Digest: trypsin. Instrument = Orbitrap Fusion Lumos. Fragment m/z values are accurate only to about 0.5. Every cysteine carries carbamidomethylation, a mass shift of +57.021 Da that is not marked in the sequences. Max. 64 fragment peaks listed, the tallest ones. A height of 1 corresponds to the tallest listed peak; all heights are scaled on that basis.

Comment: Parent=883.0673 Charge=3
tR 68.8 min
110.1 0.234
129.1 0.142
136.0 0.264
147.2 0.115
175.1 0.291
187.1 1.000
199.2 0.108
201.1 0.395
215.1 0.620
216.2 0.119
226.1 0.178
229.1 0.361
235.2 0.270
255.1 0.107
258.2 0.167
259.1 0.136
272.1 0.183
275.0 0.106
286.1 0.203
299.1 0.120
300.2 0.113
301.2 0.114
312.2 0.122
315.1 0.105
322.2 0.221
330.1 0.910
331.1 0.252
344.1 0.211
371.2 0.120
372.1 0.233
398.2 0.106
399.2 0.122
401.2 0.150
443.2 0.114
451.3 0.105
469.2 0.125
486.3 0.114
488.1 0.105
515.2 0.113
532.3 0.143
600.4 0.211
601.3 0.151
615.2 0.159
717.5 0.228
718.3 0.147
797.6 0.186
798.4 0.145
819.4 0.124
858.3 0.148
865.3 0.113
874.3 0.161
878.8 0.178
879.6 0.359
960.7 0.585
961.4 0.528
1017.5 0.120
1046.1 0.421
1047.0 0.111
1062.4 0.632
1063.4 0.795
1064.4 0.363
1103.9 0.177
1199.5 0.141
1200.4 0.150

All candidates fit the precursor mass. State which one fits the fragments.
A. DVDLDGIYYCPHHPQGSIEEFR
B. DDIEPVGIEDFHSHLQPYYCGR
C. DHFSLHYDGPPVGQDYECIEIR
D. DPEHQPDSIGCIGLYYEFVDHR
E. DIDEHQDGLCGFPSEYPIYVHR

A, DVDLDGIYYCPHHPQGSIEEFR.

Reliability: 0.99
Matched peaks: [(110.1, "immonium H"), (136.0, "immonium Y"), (175.1, "y1+"), (187.1, "a2+"), (215.1, "b2+"), (226.1, "y3++"), (312.2, "b3-H2O+"), (322.2, "y2+"), (330.1, "b3+"), (443.2, "b4+"), (451.3, "y3+"), (600.4, "y10++"), (615.2, "b6+"), (717.5, "y12++"), (797.6, "y13++"), (819.4, "y7-H2O+"), (878.8, "y14++"), (960.7, "y15++"), (1062.4, "y9+"), (1199.5, "y10+")]